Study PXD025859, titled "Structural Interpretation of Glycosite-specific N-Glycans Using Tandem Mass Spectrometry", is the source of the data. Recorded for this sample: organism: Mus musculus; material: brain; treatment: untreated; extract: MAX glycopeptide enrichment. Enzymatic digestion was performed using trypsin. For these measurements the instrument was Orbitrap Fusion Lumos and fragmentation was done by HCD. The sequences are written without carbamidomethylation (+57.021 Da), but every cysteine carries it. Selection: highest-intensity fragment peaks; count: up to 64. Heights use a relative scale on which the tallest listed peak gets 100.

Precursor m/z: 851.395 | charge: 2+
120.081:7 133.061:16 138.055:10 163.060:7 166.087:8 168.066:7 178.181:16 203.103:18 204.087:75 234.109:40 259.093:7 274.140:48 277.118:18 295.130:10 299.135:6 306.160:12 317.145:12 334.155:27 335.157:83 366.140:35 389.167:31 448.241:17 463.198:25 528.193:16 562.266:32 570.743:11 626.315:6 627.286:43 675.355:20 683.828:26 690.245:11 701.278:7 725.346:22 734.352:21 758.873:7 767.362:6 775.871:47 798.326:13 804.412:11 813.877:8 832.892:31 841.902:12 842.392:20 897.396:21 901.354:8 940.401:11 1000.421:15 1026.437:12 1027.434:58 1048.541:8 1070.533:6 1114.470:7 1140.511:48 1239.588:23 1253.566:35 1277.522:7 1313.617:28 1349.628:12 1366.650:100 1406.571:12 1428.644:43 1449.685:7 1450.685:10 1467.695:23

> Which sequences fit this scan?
{"FWEVISDEHGIDPTG": "99%"}

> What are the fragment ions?
ion	m/z
imm. F	120.08
y3+	274.14
a2+	306.16
b2+	334.16
y4+	389.17
b3+	463.20
b4+	562.27
b5+	675.36
b14++	813.88
p-H2O++	842.39
y9+	940.40
y10+	1027.43
y11+	1140.51
y12+	1239.59
b11+	1313.62
b12+	1428.64

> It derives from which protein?
Tubulin beta-7 chain (P09244, Gallus gallus), residues 20 to 34 (shared; other genes: 13).

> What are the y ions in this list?
y3, y4, y9, y10, y11 and y12.

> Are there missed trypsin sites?
The peptide contains none.